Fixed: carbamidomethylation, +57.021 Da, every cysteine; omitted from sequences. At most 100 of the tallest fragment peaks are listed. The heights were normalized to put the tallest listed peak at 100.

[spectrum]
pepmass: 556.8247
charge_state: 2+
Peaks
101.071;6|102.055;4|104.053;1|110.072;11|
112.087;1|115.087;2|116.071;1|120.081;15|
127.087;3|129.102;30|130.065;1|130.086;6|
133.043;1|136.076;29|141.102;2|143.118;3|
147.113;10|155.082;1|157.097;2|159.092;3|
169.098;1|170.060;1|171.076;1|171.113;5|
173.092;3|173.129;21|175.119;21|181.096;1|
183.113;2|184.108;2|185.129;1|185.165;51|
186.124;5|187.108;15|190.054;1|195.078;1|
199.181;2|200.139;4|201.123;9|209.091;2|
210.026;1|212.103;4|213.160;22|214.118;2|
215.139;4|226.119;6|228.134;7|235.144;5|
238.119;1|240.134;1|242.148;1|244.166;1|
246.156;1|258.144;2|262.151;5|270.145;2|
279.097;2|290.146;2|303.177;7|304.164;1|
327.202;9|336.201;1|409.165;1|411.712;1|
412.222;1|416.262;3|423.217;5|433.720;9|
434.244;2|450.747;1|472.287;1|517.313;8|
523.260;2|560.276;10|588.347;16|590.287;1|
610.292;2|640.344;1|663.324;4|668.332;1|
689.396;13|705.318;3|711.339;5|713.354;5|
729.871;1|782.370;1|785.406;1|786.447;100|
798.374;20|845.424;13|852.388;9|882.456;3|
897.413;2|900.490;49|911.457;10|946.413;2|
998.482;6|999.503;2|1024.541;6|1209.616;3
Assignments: y1 = 175.119, y2 = 303.177, y3 = 416.262, y4 = 517.313, y5 = 588.347, y6 = 689.396, y7 = 786.447, y8 = 900.490, y8 2+ = 450.747, b2 = 213.160, b3 = 327.202, a2 = 185.165, TA-H2O internal = 155.082, TA internal = 173.092, NP-CO internal = 184.108, IN-CO internal = 200.139, NP internal = 212.103, TI internal = 215.139, IN internal = 228.134, IQ internal = 242.148, PTA internal = 270.145, immonium Q = 101.071, immonium R-NH3 = 112.087
What it could be:
* VINPTATIQR: 99%
Elemental formula: C48H85N15O15; Theoretical neutral mass: 1111.6350 Da; Precursor error: -0.1 ppm; Matched intensity: 48%; Organism: Trypanosoma brucei; Observed mass: 1111.635 Da; Stretches of unproven order: V1-I2

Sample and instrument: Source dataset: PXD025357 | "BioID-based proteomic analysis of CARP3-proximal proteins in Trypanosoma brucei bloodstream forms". Source species: Trypanosoma brucei. The peptides result from digestion with trypsin. Which instrument? Q Exactive. These are deconvoluted peaks, so an ion of higher charge, the precursor included, can appear at its 1+ m/z.